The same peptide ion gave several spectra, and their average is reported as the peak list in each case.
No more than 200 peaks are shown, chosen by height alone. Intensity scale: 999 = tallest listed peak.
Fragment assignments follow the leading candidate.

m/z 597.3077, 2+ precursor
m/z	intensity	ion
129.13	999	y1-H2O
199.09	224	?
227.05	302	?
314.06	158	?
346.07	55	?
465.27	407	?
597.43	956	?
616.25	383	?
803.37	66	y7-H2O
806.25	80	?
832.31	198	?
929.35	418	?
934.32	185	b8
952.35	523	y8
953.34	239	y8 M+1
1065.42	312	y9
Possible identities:
- KLMESTDEIK (90%)
Mods: none; Formula: C50H88N12O19S; Monoisotopic mass: 1192.6009 Da

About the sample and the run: Biological source: Zea mays. Peptide fragmentation: HCD. Fragment tolerance: 0.5 m/z.